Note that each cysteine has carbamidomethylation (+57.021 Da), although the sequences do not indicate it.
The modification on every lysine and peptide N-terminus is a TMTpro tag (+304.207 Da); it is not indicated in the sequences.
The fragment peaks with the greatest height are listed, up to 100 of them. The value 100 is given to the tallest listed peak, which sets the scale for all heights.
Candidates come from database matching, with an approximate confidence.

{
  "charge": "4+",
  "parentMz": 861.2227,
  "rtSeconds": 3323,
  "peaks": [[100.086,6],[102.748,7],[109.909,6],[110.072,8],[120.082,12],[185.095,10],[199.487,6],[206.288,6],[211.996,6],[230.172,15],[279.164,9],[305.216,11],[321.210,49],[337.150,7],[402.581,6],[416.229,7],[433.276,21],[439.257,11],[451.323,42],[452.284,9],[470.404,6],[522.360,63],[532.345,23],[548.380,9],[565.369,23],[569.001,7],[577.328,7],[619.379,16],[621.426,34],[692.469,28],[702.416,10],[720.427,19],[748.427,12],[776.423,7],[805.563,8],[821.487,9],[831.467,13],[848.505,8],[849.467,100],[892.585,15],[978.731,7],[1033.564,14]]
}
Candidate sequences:
1) QVSTEPSSTSSSSSDPILDLNISLAVAK (prob. 0.90)
Elemental formula: C135[13C]14H251N33[15N]4O54
Calculated mass: 3440.8383 Da
Intensity explained: 62%
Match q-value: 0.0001
Taxon: Mus musculus
Neutral mass: 3440.862 Da
Order taken from the database: P6-S7, S8-I22, S23-L24
Peaks accounted for: 451.323 -> y1; 522.360 -> y2; 621.426 -> y3; 692.469 -> y4; 892.585 -> y6; 433.276 -> b1; 532.345 -> b2; 619.379 -> b3; 720.427 -> b4; 849.467 -> b5; 1033.564 -> b7; 702.416 -> b4-H2O; 831.467 -> b5-H2O; 185.095 -> PS internal; 439.257 -> DPIL internal; 305.216 -> intact tag

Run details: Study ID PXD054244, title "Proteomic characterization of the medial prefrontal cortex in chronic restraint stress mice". Species: Mus musculus. The digest was prepared with trypsin. The measurements were made on Orbitrap Fusion Lumos.